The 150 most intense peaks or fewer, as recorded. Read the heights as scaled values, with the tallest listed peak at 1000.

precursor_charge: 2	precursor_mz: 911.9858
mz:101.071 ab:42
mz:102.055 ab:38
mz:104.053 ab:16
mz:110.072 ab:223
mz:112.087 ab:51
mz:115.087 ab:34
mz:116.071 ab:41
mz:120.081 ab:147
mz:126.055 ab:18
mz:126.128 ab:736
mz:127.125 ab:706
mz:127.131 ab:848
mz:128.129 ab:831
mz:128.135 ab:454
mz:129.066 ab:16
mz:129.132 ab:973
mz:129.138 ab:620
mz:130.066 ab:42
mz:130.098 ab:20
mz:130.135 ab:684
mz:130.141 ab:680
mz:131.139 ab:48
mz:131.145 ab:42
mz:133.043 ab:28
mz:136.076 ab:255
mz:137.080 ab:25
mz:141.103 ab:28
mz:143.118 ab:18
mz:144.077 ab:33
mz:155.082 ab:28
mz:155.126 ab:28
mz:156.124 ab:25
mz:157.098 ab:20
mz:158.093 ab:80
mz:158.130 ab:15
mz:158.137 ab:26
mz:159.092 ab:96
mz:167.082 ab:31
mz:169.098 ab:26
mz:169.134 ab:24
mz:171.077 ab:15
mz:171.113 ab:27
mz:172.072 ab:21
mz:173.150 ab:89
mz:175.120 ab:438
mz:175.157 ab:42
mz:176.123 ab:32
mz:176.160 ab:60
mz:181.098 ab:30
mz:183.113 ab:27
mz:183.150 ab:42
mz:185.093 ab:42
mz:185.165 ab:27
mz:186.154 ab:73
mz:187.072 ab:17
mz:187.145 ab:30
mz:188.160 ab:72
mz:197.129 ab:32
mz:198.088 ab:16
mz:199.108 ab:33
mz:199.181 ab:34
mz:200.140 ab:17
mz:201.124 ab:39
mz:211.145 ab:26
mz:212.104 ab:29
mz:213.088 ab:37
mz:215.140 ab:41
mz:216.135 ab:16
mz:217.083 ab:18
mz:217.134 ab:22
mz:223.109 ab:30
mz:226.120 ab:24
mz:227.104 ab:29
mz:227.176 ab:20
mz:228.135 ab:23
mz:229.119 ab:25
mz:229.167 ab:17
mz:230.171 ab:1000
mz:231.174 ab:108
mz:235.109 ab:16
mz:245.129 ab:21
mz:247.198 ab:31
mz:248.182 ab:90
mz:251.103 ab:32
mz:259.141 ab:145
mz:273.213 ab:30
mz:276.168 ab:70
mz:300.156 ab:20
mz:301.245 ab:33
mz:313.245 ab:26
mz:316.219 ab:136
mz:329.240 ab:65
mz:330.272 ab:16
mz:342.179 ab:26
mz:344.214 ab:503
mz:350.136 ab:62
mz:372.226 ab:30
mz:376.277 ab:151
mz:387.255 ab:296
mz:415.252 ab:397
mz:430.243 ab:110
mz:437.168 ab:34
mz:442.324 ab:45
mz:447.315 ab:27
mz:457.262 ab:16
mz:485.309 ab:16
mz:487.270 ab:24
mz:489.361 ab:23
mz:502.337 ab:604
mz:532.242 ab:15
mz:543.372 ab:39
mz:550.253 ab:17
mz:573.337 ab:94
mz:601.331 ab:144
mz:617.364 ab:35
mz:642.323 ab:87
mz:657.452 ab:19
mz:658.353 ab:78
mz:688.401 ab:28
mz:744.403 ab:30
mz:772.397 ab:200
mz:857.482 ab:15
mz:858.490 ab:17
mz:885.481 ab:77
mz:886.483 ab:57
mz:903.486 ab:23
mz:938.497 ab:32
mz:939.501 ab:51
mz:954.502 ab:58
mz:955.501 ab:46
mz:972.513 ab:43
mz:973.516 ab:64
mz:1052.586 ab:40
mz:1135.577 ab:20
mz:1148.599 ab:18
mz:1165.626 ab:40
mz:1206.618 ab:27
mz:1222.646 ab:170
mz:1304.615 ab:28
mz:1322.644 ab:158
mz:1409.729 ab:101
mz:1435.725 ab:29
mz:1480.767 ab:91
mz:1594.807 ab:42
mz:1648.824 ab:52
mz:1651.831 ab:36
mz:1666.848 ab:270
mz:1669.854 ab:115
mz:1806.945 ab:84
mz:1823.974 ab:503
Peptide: (+229.16)-NAWGNLSYADLITR
Probability: 99%
Formula: C79[13C]4H128N21[15N]O24
Theoretical neutral mass: 1821.9576 Da
Precursor mass error: -0.3 ppm
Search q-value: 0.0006
Explained peaks: 175.12: y1, 276.17: y2, 502.34: y4, 617.36: y5, 688.40: y6, 938.50: y8, 1165.63: y10, 1222.65: y11, 344.21: b1, 415.25: b2, 601.33: b3, 658.35: b4, 772.40: b5, 885.48: b6, 972.51: b7, 1135.58: b8, 1206.62: b9, 158.09: y1-NH3, 259.14: y2-NH3, 372.23: y3-NH3, 485.31: y4-NH3, 1148.60: y10-NH3, 954.50: b7-H2O, 1304.62: b10-NH3, 316.22: a1, 387.26: a2, 573.34: a3, 744.40: a5, 857.48: a6, 144.08: int GN-CO, 172.07: int GN, 183.11: int LS-H2O, 187.07: int AD, 187.15: int IT-CO, 197.13: int IT-H2O, 199.18: int LI-CO, 200.14: int NL-CO, 201.12: int LS, 215.14: int IT, 223.11: int SY-CO, 227.18: int LI, 228.14: int NL, 229.12: int DL, 235.11: int YA, 251.10: int SY, 300.16: int ADL, 350.14: int YAD, 437.17: int SYAD, 112.09: R-NH3 immonium, 136.08: Y immonium, 159.09: W immonium, 230.17: whole tag, 126.13: tag reporter, 127.13: tag reporter, 127.13: tag reporter, 128.13: tag reporter, 128.14: tag reporter, 129.13: tag reporter, 129.14: tag reporter, 130.14: tag reporter, 130.14: tag reporter, 131.14: tag reporter, 131.15: tag reporter, 137.08: Y immonium 13C, 176.12: y1 13C, 231.17: whole tag 13C, 886.48: b6 13C, 955.50: b7-H2O 13C

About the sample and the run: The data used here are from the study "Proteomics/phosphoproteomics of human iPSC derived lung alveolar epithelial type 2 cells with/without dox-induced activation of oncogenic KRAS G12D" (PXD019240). Taxon: Homo sapiens. Conditions of this sample: strain: iPSC line with NKX2-1 GFP and SFTPC tdTomato reporters; material: iPSC-derived alveolar epithelial type 2 cells; genotype: doxycycline-inducible KRAS G12D in AAVS1; extract: whole proteome; tmt mix: doxycycline vs vehicle. Proteolytic enzyme: trypsin. These spectra were measured on Q Exactive HF-X. The peak lists were processed by MaxQuant, which moves fragments of known charge to their 1+ m/z.